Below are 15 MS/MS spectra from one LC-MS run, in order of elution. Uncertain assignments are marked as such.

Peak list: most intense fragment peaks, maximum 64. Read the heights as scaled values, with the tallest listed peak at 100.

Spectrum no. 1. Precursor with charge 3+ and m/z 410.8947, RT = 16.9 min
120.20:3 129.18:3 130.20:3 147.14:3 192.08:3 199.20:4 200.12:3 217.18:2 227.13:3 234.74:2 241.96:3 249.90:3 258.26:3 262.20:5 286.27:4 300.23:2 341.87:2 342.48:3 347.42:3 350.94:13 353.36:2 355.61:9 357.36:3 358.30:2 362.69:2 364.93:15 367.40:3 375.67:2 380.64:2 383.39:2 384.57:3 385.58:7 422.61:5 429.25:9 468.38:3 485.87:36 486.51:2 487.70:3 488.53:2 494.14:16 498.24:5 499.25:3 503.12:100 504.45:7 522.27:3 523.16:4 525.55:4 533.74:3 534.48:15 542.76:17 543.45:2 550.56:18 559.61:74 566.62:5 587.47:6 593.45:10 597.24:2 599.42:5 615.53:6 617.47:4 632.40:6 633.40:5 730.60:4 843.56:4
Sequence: LLRDTEDLQK, probability 99%
Modified residues: none | Intensity explained: 53% | Bonds covered: 8 of 9 | Precursor neutral mass: 1229.662 Da
Fragment annotation: y1+ at 147.14; a2+ at 199.20; b2+ at 227.13; b6++ at 364.93; b3+ at 383.39; y8-H2O++ or y8-NH3++ at 494.14; b4+ at 498.24; y8++ or y4+ at 503.12; b9++ at 542.76; y9-H2O++ at 550.56; y9++ at 559.61; b5+ at 599.42; y5+ at 632.40; b7+ at 843.56

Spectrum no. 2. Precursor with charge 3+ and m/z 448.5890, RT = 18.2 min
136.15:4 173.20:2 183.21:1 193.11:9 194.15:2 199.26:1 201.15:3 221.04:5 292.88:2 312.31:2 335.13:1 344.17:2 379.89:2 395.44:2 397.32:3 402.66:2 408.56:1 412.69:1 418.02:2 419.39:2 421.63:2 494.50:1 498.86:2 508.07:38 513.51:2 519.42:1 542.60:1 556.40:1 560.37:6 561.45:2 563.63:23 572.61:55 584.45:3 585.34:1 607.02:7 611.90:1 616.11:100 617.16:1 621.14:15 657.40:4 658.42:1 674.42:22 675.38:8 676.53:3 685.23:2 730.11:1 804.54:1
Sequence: ISEPLATETVRK, probability 90%
Modified residues: none | Intensity explained: 65% | Bonds covered: 3 of 11 | Precursor neutral mass: 1342.745 Da
Fragment annotation: b2+ at 201.15; y9-H2O++ at 498.86; y9++ at 508.07; y10-H2O++ or y10-NH3++ at 563.63; y10++ at 572.61; y11-H2O++ at 607.02; y11++ at 616.11

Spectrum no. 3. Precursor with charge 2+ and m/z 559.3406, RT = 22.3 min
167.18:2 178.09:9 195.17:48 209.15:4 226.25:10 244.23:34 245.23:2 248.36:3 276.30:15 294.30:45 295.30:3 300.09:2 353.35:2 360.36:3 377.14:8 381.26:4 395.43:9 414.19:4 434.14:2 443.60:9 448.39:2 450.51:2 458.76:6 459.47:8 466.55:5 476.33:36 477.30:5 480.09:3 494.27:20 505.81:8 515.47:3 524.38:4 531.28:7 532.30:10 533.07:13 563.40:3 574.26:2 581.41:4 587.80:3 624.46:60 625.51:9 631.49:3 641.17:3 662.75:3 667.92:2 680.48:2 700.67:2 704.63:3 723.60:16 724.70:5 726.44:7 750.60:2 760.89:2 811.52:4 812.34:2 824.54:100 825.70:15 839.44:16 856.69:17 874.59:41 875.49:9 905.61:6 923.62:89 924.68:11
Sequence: GHVTVPIGIPK, probability 99%
Modified residues: none | Intensity explained: 79% | Bonds covered: 6 of 10 | Precursor neutral mass: 1116.667 Da
Fragment annotation: a2+ at 167.18; b2-NH3+ at 178.09; b2+ at 195.17; y2-H2O+ at 226.25; y2+ at 244.23; b3-H2O+ at 276.30; b3+ at 294.30; b4-H2O+ at 377.14; b4+ at 395.43; y4+ at 414.19; b5-H2O+ at 476.33; b5-H2O+ isotope at 477.30; b5+ at 494.27; a6+ at 563.40; y6+ at 624.46; y6+ isotope at 625.51; y7+ at 723.60; y7+ isotope at 724.70; y8+ at 824.54; y8+ isotope at 825.70; b9-H2O+ at 856.69; b9+ at 874.59; b9+ isotope at 875.49; y9-H2O+ at 905.61; y9+ at 923.62; y9+ isotope at 924.68

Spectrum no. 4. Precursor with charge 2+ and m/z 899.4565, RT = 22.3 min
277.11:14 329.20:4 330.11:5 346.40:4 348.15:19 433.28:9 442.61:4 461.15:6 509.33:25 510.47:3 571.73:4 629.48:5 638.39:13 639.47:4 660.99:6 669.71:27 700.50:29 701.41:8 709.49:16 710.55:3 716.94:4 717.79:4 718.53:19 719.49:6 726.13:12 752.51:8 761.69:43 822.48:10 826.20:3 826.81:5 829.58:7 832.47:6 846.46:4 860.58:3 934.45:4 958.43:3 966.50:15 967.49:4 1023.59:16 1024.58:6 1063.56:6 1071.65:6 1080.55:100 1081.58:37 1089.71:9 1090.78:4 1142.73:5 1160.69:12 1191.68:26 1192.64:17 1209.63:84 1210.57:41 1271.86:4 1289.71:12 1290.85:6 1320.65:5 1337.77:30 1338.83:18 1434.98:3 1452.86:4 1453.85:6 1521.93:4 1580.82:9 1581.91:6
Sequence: FEALKEGGGSLAEYQAK, probability 99%
Modified residues: none | Intensity explained: 89% | Bonds covered: 14 of 16 | Precursor neutral mass: 1796.898 Da
Fragment annotation: b2+ at 277.11; y3-NH3+ at 329.20; b3-H2O+ at 330.11; y3+ at 346.40; b3+ at 348.15; a4+ at 433.28; y4+ at 509.33; y4+ isotope at 510.47; y5+ at 638.39; y5+ isotope at 639.47; y13++ at 669.71; b6-H2O+ at 700.50; y6+ at 709.49; y6+ isotope at 710.55; y14-H2O++ at 716.94; b6+ at 718.53; b6+ isotope at 719.49; y14++ at 726.13; y15-H2O++ at 752.51; y15++ at 761.69; y7+ at 822.48; y16++ at 826.20; b8+ at 832.47; y9+ at 966.50; y9+ isotope at 967.49; y10+ at 1023.59; y10+ isotope at 1024.58; y11-NH3+ at 1063.56; b11-H2O+ at 1071.65; y11+ at 1080.55; y11+ isotope at 1081.58; b11+ at 1089.71; b11+ isotope at 1090.78; b12-H2O+ at 1142.73; b12+ at 1160.69; y12-H2O+ at 1191.68; y12+ at 1209.63; y12+ isotope at 1210.57; b13+ at 1289.71; b13+ isotope at 1290.85; y13-NH3+ at 1320.65; y13+ at 1337.77; y13+ isotope at 1338.83; b14+ at 1452.86; y15+ at 1521.93; b15+ at 1580.82; b15+ isotope at 1581.91

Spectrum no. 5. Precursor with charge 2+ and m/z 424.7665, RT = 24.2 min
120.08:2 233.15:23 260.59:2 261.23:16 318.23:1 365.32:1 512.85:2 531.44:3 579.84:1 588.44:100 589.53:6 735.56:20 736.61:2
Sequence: IFGGIITK, probability 90%
Modified residues: none | Intensity explained: 97% | Bonds covered: 3 of 7 | Precursor neutral mass: 847.518 Da
Fragment annotation: Imm-F at 120.08; a2+ at 233.15; b2+ at 261.23; b3+ at 318.23; y5+ at 531.44; y6+ at 588.44; y6+ isotope at 589.53; y7+ at 735.56; y7+ isotope at 736.61

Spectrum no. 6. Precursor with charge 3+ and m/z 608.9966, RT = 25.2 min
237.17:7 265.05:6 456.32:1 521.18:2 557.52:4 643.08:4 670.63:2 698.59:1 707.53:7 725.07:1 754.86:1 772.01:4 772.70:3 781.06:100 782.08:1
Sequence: TYFEKTQEQLTPLVK, probability 90%
Modified residues: none | Intensity explained: 91% | Bonds covered: 4 of 14 | Precursor neutral mass: 1823.968 Da
Fragment annotation: a2+ at 237.17; b2+ at 265.05; y5+ at 557.52; y11++ at 643.08; y12++ at 707.53; y13-H2O++ at 772.01; y13++ at 781.06

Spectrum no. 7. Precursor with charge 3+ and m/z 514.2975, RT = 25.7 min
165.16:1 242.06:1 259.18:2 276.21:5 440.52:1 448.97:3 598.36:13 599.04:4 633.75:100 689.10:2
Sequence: FQPLVDEPKNLIK, probability 60% / anything else, probability 40%
Precursor neutral mass: 1539.871 Da
Fragment annotation: b2+ at 276.21; y5-NH3+ at 598.36; y11++ at 633.75

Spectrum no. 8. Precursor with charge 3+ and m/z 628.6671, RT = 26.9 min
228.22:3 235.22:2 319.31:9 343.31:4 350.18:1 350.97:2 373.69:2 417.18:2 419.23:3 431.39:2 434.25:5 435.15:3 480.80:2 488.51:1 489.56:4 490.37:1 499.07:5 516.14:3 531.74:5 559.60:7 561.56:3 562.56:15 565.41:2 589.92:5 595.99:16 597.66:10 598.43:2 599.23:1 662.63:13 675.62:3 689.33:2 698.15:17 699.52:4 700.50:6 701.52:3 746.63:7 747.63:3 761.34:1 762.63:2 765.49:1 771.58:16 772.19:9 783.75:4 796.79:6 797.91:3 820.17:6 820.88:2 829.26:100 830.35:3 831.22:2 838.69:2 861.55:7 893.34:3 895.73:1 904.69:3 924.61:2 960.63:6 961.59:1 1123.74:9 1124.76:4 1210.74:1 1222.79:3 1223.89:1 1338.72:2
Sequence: VKDFATVYVDAIKDSGR, probability 99%
Modified residues: none | Intensity explained: 69% | Bonds covered: 12 of 16 | Precursor neutral mass: 1882.979 Da
Fragment annotation: b2+ at 228.22; y3+ at 319.31; b3+ at 343.31; y4+ at 434.25; y10++ or y5+ at 562.56; y16+++ at 595.99; y12++ or b6+ at 662.63; y6+ at 675.62; y13++ at 698.15; y7+ at 746.63; y7+ isotope at 747.63; y14-H2O++ at 762.63; y14++ at 771.58; b14++ at 783.75; y15-H2O++ at 820.17; y15++ at 829.26; y8+ at 861.55; y16++ at 893.34; b8+ at 924.61; y9+ at 960.63; y9+ isotope at 961.59; y10+ at 1123.74; y10+ isotope at 1124.76; y11+ at 1222.79; y11+ isotope at 1223.89

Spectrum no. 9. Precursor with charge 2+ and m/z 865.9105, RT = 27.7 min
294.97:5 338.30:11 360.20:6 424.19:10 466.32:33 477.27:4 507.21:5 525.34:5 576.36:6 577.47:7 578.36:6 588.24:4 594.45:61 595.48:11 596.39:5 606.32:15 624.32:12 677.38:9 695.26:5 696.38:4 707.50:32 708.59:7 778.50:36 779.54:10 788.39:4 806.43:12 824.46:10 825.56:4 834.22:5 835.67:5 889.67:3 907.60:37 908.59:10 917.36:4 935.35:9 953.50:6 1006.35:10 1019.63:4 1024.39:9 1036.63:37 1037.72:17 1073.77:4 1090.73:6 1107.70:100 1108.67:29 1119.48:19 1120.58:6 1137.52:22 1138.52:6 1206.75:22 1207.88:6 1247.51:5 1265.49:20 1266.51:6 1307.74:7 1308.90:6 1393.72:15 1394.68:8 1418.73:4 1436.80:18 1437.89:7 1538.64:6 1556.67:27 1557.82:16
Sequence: FM[+15.9949]ETVAEEALQQYR, probability 99%
Modified residues: oxidation on M2 | Intensity explained: 85% | Bonds covered: 12 of 13 | Precursor neutral mass: 1729.806 Da
Fragment annotation: y2+ at 338.30; b3+ at 424.19; y3+ at 466.32; b4-H2O+ at 507.21; b4+ at 525.34; y4-H2O+ at 576.36; y4-NH3+ at 577.47; y4+ at 594.45; y4+ isotope at 595.48; b5-H2O+ at 606.32; b5+ at 624.32; b6-H2O+ at 677.38; b6+ at 695.26; y5+ at 707.50; y5+ isotope at 708.59; y6+ at 778.50; y6+ isotope at 779.54; b7-H2O+ at 806.43; b7+ at 824.46; b7+ isotope at 825.56; y7-H2O+ at 889.67; y7+ at 907.60; y7+ isotope at 908.59; b8+ at 953.50; y8-NH3+ at 1019.63; b9+ at 1024.39; y8+ at 1036.63; y8+ isotope at 1037.72; y9-NH3+ at 1090.73; y9+ at 1107.70; y9+ isotope at 1108.67; b10+ at 1137.52; b10+ isotope at 1138.52; y10+ at 1206.75; y10+ isotope at 1207.88; y11+ at 1307.74; y11+ isotope at 1308.90; b12+ at 1393.72; b12+ isotope at 1394.68; y12-H2O+ at 1418.73; y12+ at 1436.80; y12+ isotope at 1437.89; b13-H2O+ at 1538.64; b13+ at 1556.67; b13+ isotope at 1557.82

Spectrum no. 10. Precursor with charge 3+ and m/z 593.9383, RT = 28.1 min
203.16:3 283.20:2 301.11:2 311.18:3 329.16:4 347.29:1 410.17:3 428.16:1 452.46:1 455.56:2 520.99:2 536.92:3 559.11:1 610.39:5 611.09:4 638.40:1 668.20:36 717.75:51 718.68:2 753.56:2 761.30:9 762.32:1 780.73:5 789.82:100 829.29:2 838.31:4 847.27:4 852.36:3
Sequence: SDGSVDFYRDWAAYK, probability 99%
Modified residues: none | Intensity explained: 87% | Bonds covered: 8 of 14 | Precursor neutral mass: 1778.793 Da
Fragment annotation: b2+ at 203.16; b4-H2O+ at 329.16; y7++ at 455.56; y8++ at 536.92; y9++ at 610.39; y10++ at 668.20; y11++ at 717.75; y12++ at 761.30; y13-H2O++ at 780.73; y13++ at 789.82; y14++ at 847.27

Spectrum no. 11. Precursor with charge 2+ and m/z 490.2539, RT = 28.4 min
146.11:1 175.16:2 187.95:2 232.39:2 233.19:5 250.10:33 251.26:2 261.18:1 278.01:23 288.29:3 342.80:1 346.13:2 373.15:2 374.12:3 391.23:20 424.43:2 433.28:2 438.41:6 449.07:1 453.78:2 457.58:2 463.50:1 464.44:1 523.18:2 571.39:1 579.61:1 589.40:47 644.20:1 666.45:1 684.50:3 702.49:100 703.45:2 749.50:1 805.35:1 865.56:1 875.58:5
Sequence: NYIDWIR, probability 98%
Modified residues: none | Intensity explained: 83% | Bonds covered: 5 of 6 | Precursor neutral mass: 978.493 Da
Fragment annotation: y1+ at 175.16; a2+ at 250.10; b2+ at 278.01; y2+ at 288.29; b3-NH3+ at 374.12; b3+ at 391.23; y6++ at 433.28; y4+ at 589.40; y5-H2O+ at 684.50; y5+ at 702.49; y5+ isotope at 703.45

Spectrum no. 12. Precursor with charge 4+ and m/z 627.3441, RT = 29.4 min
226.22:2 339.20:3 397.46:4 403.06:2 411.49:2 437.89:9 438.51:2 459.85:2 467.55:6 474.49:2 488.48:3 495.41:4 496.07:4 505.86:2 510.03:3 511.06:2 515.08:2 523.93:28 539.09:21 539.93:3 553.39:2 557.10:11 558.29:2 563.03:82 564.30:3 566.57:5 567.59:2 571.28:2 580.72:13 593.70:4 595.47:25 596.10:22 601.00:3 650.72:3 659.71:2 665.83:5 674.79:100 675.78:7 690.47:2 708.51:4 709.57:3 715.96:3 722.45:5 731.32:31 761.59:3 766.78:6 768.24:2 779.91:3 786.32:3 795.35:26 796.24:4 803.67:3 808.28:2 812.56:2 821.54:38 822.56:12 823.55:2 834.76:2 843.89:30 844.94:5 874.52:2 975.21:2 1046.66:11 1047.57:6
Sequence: AVGHLDDLPGALSALSDLHAHKLR, probability 99%
Modified residues: none | Intensity explained: 71% | Bonds covered: 10 of 23 | Precursor neutral mass: 2505.347 Da
Fragment annotation: y7++ at 437.89; b11++ at 523.93; y9++ at 539.09; y4+ at 553.39; y16-H2O+++ or y16-NH3+++ at 557.10; y16+++ at 563.03; b12++ at 580.72; y10++ at 595.47; y12++ at 674.79; b7+ at 708.51; b15++ at 715.96; y13++ at 731.32; y6+ at 761.59; y15++ at 795.35; b8+ at 821.54; b8+ isotope at 822.56; y16++ at 843.89

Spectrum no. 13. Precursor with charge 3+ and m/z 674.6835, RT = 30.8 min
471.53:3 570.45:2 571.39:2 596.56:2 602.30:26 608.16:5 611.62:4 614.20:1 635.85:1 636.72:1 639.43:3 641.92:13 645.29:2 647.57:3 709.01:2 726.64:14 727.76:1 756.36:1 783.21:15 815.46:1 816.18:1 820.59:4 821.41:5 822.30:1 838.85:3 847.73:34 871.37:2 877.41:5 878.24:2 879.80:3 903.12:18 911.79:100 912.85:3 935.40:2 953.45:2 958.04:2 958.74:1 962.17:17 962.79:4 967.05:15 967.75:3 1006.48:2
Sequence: VTQELTELIEESM[+15.9949]KEVK, probability 90%
Modified residues: oxidation on M13 | Intensity explained: 67% | Bonds covered: 6 of 16 | Precursor neutral mass: 2021.029 Da
Fragment annotation: y10-H2O++ or y15-H2O+++ at 602.30; y10++ at 611.62; y16+++ at 641.92; y12++ at 726.64; y13++ at 783.21; y14++ at 847.73; y15++ at 911.79; y16++ at 962.17

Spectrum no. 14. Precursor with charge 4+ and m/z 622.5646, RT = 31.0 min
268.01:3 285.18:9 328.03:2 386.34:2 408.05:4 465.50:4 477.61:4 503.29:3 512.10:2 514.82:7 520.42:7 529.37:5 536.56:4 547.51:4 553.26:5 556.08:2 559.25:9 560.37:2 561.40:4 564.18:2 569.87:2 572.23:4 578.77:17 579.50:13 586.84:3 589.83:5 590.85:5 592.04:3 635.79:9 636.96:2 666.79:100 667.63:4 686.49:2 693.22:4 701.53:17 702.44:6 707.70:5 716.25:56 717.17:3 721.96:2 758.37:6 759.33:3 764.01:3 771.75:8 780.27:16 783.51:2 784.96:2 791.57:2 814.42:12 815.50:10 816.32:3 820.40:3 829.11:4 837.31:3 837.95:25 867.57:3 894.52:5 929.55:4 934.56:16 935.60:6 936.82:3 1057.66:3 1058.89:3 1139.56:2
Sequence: KQEWEIDQVLFHPNYDLNAK, probability 99%
Modified residues: none | Intensity explained: 53% | Bonds covered: 8 of 19 | Precursor neutral mass: 2486.229 Da
Fragment annotation: b3+ at 386.34; b4+ at 572.23; b9++ at 578.77; b10++ at 635.79; y11++ at 666.79; b5+ or y17+++ at 701.53; y12++ at 716.25; y13++ at 780.27; b6+ at 814.42; b7+ at 929.55; y8+ at 934.56; y8+ isotope at 935.60; b8+ at 1057.66; b9-NH3+ at 1139.56

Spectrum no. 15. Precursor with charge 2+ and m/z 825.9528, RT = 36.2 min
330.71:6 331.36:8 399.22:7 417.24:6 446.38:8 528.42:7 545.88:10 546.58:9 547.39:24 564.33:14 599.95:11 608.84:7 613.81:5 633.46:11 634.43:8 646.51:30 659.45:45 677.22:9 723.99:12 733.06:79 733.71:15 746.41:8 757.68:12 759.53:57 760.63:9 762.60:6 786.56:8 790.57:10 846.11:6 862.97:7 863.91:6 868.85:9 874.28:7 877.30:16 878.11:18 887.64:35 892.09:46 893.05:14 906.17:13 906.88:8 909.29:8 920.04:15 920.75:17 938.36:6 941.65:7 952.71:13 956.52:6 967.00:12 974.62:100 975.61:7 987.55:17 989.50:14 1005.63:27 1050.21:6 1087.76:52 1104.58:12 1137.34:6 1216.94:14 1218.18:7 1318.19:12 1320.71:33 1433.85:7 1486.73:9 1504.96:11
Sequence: ADFTEISKIVTDLAK, probability 99%
Modified residues: none | Intensity explained: 62% | Bonds covered: 13 of 14 | Precursor neutral mass: 1649.891 Da
Fragment annotation: y3+ at 331.36; b4-H2O+ at 417.24; y4+ at 446.38; y5+ at 547.39; b5+ at 564.33; y11-H2O++ at 599.95; y6+ at 646.51; y12++ or b6-H2O+ at 659.45; y13-H2O++ at 723.99; y13++ at 733.06; b7-H2O+ at 746.41; y7+ at 759.53; y7+ isotope at 760.63; y14++ at 790.57; y8+ at 887.64; y9-H2O+ at 956.52; y9+ at 974.62; y9+ isotope at 975.61; b9-H2O+ at 987.55; b9+ at 1005.63; y10+ at 1087.76; b10+ at 1104.58; y11+ at 1216.94; b12+ at 1320.71; b13+ at 1433.85; b14+ at 1504.96

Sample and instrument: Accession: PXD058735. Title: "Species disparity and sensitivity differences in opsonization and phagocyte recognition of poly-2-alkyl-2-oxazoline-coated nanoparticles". The digesting enzyme was trypsin. The fragmentation method was CID, and the measurements were made on LTQ Orbitrap. Fragments were measured at unit resolution, so match them within 0.5 m/z.